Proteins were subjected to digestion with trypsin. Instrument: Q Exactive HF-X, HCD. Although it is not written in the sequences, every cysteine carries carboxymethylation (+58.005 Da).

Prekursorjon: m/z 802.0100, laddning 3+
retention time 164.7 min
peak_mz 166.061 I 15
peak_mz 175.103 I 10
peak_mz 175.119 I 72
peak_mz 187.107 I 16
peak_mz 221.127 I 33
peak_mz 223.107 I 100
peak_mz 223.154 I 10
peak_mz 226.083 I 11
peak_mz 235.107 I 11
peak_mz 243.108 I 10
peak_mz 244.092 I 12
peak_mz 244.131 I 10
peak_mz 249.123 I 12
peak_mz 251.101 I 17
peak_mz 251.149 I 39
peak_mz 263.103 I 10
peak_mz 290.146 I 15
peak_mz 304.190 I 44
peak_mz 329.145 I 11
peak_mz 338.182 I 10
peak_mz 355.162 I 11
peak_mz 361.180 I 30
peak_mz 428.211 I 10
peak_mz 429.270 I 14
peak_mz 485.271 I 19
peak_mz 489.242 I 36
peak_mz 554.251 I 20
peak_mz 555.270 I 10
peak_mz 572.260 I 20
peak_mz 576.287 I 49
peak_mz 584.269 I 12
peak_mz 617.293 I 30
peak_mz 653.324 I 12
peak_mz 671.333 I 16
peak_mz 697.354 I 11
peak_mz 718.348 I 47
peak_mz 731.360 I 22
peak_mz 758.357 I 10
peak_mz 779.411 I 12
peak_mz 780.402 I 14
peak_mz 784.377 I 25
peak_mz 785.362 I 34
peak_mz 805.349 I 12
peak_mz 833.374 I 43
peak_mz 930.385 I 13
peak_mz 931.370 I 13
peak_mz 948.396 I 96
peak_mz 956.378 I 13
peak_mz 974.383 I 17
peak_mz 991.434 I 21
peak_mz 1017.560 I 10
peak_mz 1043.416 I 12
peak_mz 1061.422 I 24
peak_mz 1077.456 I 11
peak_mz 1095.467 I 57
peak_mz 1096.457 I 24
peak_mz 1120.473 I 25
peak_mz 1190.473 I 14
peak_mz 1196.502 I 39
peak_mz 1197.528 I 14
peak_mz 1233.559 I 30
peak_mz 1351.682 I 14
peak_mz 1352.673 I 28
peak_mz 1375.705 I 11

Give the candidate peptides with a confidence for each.
SYNQEHSQSFTFDDTQQADR (confident, 99%)

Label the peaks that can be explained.
175.119 is y1 +R, 290.146 is y2 +D, 361.180 is y3 +A, 489.242 is y4 +Q, 617.293 is y5 +Q, 718.348 is y6 +T, 833.374 is y7 +D, 948.396 is y8 +D, 1095.467 is y9 +F, 1196.502 is y10 +T, 1077.456 is y18(2+), 251.101 is b2 +SY, 974.383 is b8, 1061.422 is b9 +S, 930.385 is y8-H2O, 931.370 is y8-NH3, 956.378 is b8-H2O, 1043.416 is b9-H2O, 1190.473 is b10-H2O, 223.107 is a2, 221.127 is internal-FT-CO, 235.107 is internal-SF, 243.108 is internal-NQ, 249.123 is internal-FT, 263.103 is internal-FD